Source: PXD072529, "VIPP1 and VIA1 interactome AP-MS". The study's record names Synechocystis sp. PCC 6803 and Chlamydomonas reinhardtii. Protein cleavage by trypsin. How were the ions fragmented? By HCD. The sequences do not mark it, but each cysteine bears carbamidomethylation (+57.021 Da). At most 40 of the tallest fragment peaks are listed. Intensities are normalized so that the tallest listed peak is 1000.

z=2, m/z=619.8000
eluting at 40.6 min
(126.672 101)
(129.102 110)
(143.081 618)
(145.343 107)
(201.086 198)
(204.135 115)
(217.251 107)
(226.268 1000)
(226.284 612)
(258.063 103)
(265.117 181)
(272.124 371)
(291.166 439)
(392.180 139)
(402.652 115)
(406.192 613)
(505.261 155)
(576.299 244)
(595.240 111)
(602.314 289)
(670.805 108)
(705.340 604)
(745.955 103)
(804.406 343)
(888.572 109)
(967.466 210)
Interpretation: AAEYVEAVN(deam)SGK
Match probability: 0.99
Modifications: deamidation on N9
Elemental formula: C53H83N13O21
Error: +2.3 ppm
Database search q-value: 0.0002
Species: Chlamydomonas reinhardtii
Measured neutral mass: 1237.585 Da
Peak annotations:
(126.672 101) ?
(129.102 110) y1-H2O+
(143.081 618) b2+
(145.343 107) ?
(201.086 198) internal-AE
(204.135 115) y2+
(217.251 107) ?
(226.268 1000) ?
(226.284 612) ?
(258.063 103) ?
(265.117 181) ?
(272.124 371) b3+
(291.166 439) y3+
(392.180 139) internal-EYV
(402.652 115) ?
(406.192 613) y4+
(505.261 155) y5+
(576.299 244) y6+
(595.240 111) ?
(602.314 289) ?
(670.805 108) ?
(705.340 604) y7+
(745.955 103) ?
(804.406 343) y8+
(888.572 109) ?
(967.466 210) y9+